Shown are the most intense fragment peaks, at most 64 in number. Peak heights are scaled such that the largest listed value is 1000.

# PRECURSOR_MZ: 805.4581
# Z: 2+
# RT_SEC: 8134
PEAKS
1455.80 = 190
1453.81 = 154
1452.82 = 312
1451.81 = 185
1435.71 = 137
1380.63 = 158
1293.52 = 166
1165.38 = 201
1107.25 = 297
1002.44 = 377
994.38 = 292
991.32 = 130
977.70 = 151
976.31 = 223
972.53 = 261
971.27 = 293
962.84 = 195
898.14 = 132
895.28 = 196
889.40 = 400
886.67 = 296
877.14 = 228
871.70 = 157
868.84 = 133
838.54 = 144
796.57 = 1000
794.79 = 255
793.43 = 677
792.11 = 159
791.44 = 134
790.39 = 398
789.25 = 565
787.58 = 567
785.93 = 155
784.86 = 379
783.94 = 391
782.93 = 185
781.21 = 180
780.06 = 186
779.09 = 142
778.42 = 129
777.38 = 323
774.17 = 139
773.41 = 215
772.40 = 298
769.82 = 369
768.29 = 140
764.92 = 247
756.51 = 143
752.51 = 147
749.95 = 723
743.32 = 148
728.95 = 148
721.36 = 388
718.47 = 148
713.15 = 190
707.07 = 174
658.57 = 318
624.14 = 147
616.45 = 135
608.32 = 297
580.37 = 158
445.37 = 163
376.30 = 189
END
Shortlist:
* [+229.1629]-SQYLSSVLSQIR (almost certain, 99%)
Modified residues: a TMT 6/10/11-plex tag on the N-terminus
Calculated mass: 1608.9038 Da
Protein: Kelch repeat and BTB domain-containing protein 2 (KBTBD2, Q8IY47)
Taxon: Homo sapiens
Observed mass: 1608.902 Da
Order not shown by the fragments: L8-I11
Fragment ions: precursor-H2O 2+ = 796.57, y8 = 889.40, b4 = 721.36, y9 = 1002.44, b3 = 608.32, b7 = 994.38, b7-H2O = 976.31, y10 = 1165.38, b6 = 895.28, y11 = 1293.52, y8 2+ or b2 = 445.37, a3 = 580.37, b11 = 1435.71, y5 = 616.45

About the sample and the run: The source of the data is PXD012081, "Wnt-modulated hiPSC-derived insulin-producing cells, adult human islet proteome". The biological source of the sample is Homo sapiens. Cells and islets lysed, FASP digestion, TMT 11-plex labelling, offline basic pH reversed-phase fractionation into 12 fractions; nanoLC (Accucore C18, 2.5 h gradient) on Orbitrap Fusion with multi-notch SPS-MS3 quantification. For digestion, trypsin was used. Fragmentation: CID; instrument: Orbitrap Fusion. MS2 resolution: low (0.5 m/z tolerance).